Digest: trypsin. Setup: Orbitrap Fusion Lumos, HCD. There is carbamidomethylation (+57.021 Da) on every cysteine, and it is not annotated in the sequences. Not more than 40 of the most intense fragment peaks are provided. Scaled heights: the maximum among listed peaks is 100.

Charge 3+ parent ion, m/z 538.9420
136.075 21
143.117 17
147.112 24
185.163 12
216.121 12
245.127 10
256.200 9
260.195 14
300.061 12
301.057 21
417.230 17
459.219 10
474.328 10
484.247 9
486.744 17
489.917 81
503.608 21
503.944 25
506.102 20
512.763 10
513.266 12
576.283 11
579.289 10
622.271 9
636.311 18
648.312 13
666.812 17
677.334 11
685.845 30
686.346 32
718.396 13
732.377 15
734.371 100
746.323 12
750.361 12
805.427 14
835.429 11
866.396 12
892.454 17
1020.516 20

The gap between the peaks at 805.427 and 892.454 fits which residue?
Observed 87.027, residue mass 87.032, matched to serine (S).

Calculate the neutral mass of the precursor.
M = (m/z − 1.00728) × 3 = 1613.804 Da.

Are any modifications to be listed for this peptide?
No reportable modification.

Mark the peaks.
{"y1 +K": 147.112, "y2 +L": 260.195, "y4 +TL": 474.328, "y6 +ED": 718.396, "y7 +S": 805.427, "y8 +S": 892.454, "y10 +GA": 1020.516, "y11 2+ +H": 579.289, "y12 2+ +N": 636.311, "y13 2+ +V": 685.845, "y14 2+ +P": 734.371, "y14 3+": 489.917, "b2 +FP": 245.127, "y13-NH3 2+": 677.334, "internal PVNHGA": 576.283, "y13 2+ iso1": 686.346}

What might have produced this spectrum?
FPVNHGASSEDTLLK (0.99)